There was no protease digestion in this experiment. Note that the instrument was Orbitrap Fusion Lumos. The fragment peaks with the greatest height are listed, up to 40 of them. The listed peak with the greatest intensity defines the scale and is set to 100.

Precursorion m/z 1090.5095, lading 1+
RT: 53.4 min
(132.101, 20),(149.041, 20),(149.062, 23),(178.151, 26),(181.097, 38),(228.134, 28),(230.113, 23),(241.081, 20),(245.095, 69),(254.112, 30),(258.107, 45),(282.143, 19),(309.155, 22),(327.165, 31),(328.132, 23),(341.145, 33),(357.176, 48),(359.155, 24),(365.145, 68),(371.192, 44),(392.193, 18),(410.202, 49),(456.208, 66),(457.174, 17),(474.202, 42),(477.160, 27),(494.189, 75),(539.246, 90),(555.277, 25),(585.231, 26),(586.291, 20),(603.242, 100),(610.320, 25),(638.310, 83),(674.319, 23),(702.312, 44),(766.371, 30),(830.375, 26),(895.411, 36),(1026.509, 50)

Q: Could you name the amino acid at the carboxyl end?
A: L/I = leucine or isoleucine.

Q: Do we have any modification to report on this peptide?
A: Yes. Present: oxidation on M1.

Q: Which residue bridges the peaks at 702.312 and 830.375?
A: With a residue mass of 128.059, glutamine (Q) matches the gap of 128.063.

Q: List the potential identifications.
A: M[Oxidation]PTQEVQEL
Estimated confidence: 99%
Other contenders: nothing close

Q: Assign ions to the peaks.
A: 132.101 [y1]; 181.097 [b2-64]; 245.095 [b2]; 282.143 [b3-64]; 309.155 [int(PTQ-18)]; 327.165 [int(PTQ)]; 341.145 [int(TQE-18)]; 357.176 [int(QEV)]; 359.155 [int(TQE)]; 371.192 [y3-18]; 410.202 [b4-64]; 456.208 [int(PTQE)]; 457.174 [b4-17]; 474.202 [b4]; 539.246 [b5-64]; 555.277 [int(PTQEV)]; 585.231 [b5-18]; 603.242 [b5]; 638.310 [b6-64]; 674.319 [a6]; 702.312 [b6]; 766.371 [b7-64]; 830.375 [b7]; 895.411 [b8-64]; 1026.509 [prec-64]